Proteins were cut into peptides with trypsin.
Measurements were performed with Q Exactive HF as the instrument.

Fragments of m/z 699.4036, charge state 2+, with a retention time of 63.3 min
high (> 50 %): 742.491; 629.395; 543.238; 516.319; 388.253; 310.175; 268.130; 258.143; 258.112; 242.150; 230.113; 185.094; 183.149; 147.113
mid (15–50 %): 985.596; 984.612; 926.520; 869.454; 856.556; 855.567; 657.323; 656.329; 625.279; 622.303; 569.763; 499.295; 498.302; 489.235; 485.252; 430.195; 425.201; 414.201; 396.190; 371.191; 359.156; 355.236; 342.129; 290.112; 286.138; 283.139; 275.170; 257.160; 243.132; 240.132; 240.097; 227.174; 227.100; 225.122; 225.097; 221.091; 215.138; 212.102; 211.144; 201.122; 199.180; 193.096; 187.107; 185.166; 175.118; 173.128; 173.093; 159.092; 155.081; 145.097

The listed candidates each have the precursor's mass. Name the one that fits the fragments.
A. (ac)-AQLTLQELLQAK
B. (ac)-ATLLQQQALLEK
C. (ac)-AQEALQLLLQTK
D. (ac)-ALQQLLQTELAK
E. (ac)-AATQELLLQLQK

Best fit: E
For the b and y ions, the match counts are 1 for A, 1 for B, 1 for C, 1 for D and 13 for E.

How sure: 0.99
Assignments:
y1 147.113
b2 185.094
y2-H2O 257.160
a3 258.143
b3-H2O 268.130
y2 275.170
b3 286.138
int LLQ 355.236
int TQE 359.156
int QEL 371.191
y3 388.253
b4-H2O 396.190
b4 414.201
int ATQE 430.195
y4-H2O 498.302
y4-NH3 499.295
y4 516.319
b5 543.238
y5 629.395
b6 656.329
y6 742.491
y7 855.567
y8 984.612